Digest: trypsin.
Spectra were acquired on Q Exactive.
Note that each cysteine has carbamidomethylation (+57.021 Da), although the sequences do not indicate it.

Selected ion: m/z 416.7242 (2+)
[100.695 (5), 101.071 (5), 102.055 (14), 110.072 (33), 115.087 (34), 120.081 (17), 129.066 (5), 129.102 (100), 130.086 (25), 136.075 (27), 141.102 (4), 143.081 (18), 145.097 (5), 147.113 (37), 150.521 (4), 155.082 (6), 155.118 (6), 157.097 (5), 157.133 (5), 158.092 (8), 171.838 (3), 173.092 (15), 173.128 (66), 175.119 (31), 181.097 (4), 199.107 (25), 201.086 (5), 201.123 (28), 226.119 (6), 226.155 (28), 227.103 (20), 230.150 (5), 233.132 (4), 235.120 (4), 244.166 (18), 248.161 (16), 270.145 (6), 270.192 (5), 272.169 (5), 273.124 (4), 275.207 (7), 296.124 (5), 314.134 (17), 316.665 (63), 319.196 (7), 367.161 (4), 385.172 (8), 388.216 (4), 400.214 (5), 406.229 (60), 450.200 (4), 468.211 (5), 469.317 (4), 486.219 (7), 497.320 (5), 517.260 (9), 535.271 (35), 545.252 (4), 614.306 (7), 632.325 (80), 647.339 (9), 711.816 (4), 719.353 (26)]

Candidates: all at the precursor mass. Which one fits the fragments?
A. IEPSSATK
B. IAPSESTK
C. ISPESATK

C (ISPESATK). Ion matches (b and y): 5 for A, 3 for B and 9 for C.

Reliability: 0.99
Interpreted peaks:
ion	m/z
y1	147.113
y2	248.161
y3	319.196
y4	406.229
y5	535.271
y6	632.325
y6²⁺	316.665
y7	719.353
b2	201.123
y1-H2O	129.102
y1-NH3	130.086
y2-H2O	230.150
y4-H2O	388.216
y5-H2O	517.260
y6-H2O	614.306
a2	173.128
AT-CO internal	145.097
AT-H2O internal	155.082
AT internal	173.092
PE-CO internal	199.107
PE internal	227.103
SPE-H2O internal	296.124
SPE internal	314.134
PESA internal	385.172
PESAT internal	486.219
immonium E	102.055